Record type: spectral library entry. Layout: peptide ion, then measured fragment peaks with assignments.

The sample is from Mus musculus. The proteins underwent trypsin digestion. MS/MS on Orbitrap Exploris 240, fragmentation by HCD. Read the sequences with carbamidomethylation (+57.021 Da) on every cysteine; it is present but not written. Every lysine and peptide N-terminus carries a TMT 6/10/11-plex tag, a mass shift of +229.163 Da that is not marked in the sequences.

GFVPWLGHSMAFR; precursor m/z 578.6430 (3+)
110.071 47 H immonium
120.081 17 F immonium
133.086 5
136.076 8
158.092 4 y1-NH3
159.091 31 W immonium
167.093 7 int GH-CO
175.119 25 y1
187.086 5
195.087 10 int GH
230.170 14 cleaved tag
256.144 6 int PW-CO
282.120 4 int GHS
284.139 9 int PW
287.191 5 b1
290.117 4 int SMA
302.134 4
305.160 4 y2-NH3
359.213 10
365.676 5 y6-H2O 2+
374.681 6 y6 2+
376.275 11
387.271 12
406.265 9 a2
434.259 41 b2
458.280 16
491.302 6
501.323 5
502.298 8
505.333 20 a3
524.264 9 y4
529.318 39
533.328 100 b3
585.380 5
601.366 5
602.368 5
611.296 38 y5
620.346 4
630.381 6 b4
677.366 17
687.401 7
688.399 18
694.343 5
700.381 4
701.384 4
713.400 4
714.423 23
715.399 10
716.398 10
748.355 10 y6
788.466 13 a5
789.445 15
790.447 21
805.376 42 y7
813.492 16
816.459 19 b5
829.439 16
830.443 19
918.460 15 y8
929.545 4 b6
944.532 8
986.568 5 b7
1104.544 5 y9
1201.591 5 y10
Chance of being right: 99%